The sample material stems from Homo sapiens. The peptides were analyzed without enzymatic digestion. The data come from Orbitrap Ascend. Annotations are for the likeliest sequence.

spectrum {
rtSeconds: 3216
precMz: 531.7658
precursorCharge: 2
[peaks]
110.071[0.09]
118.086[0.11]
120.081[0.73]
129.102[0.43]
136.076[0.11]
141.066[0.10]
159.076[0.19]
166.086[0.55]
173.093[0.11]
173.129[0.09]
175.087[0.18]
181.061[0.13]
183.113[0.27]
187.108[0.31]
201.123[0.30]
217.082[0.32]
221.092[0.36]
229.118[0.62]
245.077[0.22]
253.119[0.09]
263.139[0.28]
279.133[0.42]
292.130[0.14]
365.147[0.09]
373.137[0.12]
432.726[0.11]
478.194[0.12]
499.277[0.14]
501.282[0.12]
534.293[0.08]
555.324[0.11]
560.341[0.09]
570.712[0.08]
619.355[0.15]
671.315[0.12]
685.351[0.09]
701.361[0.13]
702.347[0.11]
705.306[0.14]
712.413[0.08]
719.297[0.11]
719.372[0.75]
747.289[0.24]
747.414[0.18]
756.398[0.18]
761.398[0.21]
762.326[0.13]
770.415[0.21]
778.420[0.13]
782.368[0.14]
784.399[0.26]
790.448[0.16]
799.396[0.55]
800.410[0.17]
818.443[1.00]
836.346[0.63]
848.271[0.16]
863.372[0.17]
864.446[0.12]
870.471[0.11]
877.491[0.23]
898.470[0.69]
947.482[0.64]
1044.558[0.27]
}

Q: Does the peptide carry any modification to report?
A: Negative.

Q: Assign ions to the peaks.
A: 279.13 is y(2)+; 619.36 is y(5)+; 747.41 is y(6)+; 818.44 is y(7)+; 947.48 is y(8)+; 245.08 is b(2)+; 671.32 is b(6)+; 784.40 is b(7)+; 217.08 is a(2)+; 756.40 is a(7)+; 136.08 is Imm-Y

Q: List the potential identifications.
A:
1) DEAQARIPY (firm)

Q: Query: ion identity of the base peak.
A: Peak m/z 818.443 -> y(7)+: the last 7 residues (AQARIPY), charge 1+.

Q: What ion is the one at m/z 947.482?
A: It is y(8)+ at m/z 947.482: the last 8 residues (EAQARIPY), charge 1+.

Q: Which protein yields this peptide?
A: 5'-3' exonuclease PLD3 (PLD3, Q8IV08), residues 403 to 411.

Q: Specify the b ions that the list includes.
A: b2, b6 and b7.